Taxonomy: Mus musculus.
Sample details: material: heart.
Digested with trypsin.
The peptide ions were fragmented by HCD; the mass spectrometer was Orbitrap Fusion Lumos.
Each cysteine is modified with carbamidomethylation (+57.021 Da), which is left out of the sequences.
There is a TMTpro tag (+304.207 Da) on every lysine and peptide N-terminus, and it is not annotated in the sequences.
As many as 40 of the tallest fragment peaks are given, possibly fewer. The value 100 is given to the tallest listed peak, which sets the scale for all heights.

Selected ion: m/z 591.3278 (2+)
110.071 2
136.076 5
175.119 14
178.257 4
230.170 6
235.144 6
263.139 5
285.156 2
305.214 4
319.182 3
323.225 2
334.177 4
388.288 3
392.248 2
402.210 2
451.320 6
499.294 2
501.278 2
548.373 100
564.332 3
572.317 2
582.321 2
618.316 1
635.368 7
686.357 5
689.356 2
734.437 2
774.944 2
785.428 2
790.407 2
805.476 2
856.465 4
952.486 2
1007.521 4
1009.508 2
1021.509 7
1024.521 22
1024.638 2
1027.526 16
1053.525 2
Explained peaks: [(175.119, "y1+"), (618.316, "y6+"), (689.356, "y7+"), (790.407, "y8+"), (392.248, "b1+"), (564.332, "b3+"), (635.368, "b4+"), (734.437, "b5+"), (805.476, "b6+"), (1007.521, "b8+"), (582.321, "prec-H2O++"), (305.214, "tag ion")]
Ranking: {"STAAVASDR": "very strong"}
Modified residues: only the fixed ones | Precursor error: +3.2 ppm | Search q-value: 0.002 | Protein match: Tubulointerstitial nephritis antigen-like (Tinagl1, Q99JR5) | Location: 232-240 | Measured neutral mass: 1180.641 Da | Termini: one end was not made by the enzyme | Order not shown by the fragments: S7-D8